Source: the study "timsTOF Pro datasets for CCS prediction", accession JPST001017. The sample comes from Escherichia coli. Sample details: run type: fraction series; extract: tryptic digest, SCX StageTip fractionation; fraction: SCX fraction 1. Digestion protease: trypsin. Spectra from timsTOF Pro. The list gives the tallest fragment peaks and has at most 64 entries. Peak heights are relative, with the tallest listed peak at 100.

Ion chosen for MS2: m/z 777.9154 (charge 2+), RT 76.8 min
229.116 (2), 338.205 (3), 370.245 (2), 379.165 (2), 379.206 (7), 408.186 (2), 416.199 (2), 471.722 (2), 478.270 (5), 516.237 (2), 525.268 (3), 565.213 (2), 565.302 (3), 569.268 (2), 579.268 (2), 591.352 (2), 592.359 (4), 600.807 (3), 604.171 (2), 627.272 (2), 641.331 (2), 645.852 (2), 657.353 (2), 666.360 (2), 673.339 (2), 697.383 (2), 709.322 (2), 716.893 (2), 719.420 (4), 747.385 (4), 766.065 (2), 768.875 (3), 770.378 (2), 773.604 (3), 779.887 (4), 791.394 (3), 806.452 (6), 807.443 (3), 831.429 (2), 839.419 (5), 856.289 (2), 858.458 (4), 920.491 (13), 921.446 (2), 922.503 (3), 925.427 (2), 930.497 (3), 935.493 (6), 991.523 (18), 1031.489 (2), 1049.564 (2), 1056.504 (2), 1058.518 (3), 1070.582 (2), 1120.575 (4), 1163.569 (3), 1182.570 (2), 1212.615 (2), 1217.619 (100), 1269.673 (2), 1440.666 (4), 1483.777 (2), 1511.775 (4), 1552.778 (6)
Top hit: [Gln->pyro-Glu]-QILPEANSQIVGFR (0.99)
Mods: cyclisation to pyroglutamate on the N-terminus
Chemical formula: C70H111N19O21
Theoretical neutral mass: 1553.8202 Da
Bonds covered: 9 of 13
Source protein: ADP-L-glycero-D-manno-heptose-6-epimerase (hldD, P67911)
Neutral mass: 1553.816 Da
Ion assignments: 338.205 -> b3 | 379.206 -> y3 | 478.270 -> y4 | 591.352 -> y5 | 600.807 -> y11-NH3++ | 627.272 -> int(PEANSQ) | 657.353 -> y12-NH3++ | 719.420 -> y6 | 806.452 -> y7 | 920.491 -> y8 | 991.523 -> y9 | 1120.575 -> y10 | 1217.619 -> y11